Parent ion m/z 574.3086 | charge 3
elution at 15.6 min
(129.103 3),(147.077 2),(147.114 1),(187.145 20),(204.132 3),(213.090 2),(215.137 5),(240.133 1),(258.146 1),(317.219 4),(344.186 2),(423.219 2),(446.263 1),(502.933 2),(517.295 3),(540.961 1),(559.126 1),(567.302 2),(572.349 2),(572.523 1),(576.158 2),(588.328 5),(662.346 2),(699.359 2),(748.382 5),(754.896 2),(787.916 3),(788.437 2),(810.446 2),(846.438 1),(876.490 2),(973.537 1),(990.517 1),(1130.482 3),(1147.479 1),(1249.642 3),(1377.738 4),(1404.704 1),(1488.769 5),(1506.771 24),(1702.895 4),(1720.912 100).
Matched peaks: {"y1 +K": 147.114, "y2 +G": 204.132, "y3 +L": 317.219, "y11": 1377.738, "y12 +E": 1506.771, "y12+++": 502.933, "b2 +LT": 215.137, "b3 +E": 344.186, "b11": 1404.704, "b13++ +LG": 787.916, "y1-H2O": 129.103, "y12-H2O": 1488.769, "a2": 187.145, "parent": 1720.912}
Sequences that fit:
#1 LTELDC(+57.02)QRM(+15.99)KLLGK (0.70)
#2 EKIPFKVDDSSASIGK (0.05)
#3 anything else (0.25)
Precursor neutral mass: 1719.904 Da

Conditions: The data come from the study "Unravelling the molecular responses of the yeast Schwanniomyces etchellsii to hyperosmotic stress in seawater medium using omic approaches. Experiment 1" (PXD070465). Recorded for this sample: organism: Schwanniomyces etchellsii; strain: CECT 11406; material: yeast cells. Protease for the digest: trypsin. Analysis was carried out on TripleTOF 6600+.